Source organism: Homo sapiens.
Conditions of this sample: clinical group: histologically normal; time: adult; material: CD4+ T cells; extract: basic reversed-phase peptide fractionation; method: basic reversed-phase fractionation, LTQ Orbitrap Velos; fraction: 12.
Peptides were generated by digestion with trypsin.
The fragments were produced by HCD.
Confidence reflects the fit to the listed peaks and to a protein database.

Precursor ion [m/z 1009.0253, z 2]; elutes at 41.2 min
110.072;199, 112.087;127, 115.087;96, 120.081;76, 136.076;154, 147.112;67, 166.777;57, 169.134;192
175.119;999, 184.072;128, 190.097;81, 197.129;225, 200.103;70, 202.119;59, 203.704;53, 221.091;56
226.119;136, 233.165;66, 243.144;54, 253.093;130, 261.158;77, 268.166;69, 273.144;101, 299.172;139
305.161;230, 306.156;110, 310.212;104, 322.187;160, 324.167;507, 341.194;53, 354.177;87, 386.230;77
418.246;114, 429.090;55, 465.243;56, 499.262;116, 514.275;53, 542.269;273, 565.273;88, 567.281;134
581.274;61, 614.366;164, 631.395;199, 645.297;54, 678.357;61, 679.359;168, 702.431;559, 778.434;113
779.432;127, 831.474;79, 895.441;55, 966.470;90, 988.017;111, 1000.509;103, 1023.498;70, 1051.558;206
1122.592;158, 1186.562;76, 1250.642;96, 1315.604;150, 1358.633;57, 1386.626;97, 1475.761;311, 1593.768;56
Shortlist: {"(carb)-SAPSRPQQAGYEAPVLFR": "secure"}
PTMs: carbamylation on the N-terminus; Monoisotopic mass: 2016.0177 Da; Intensity explained: 65%; Backbone bonds with an ion: 9 of 17; Stretches of unproven order: S1-R5, P6-Q8, P14-L16
Assigned peaks:
m/z 175.119: y1
m/z 322.187: y2
m/z 631.395: y5
m/z 702.431: y6
m/z 831.474: y7
m/z 1051.558: y9
m/z 1122.592: y10
m/z 1475.761: y13
m/z 542.269: b5
m/z 895.441: b8
m/z 966.470: b9
m/z 1023.498: b10
m/z 1186.562: b11
m/z 1315.604: b12
m/z 305.161: y2-17
m/z 418.246: y3-17
m/z 614.366: y5-17
m/z 184.072: b2-18
m/z 514.275: a5
m/z 1000.509: precursor-17(2+)
m/z 169.134: internal-PV-28
m/z 197.129: internal-PV
m/z 200.103: internal-QA
m/z 221.091: internal-GY
m/z 226.119: internal-PQ
m/z 233.165: internal-LF-28
m/z 261.158: internal-LF
m/z 268.166: internal-APV
m/z 310.212: internal-PVL
m/z 341.194: internal-PSR
m/z 354.177: internal-PQQ
m/z 645.297: internal-PQQAGY
m/z 112.087: imm. R-17
m/z 120.081: imm. F
m/z 136.076: imm. Y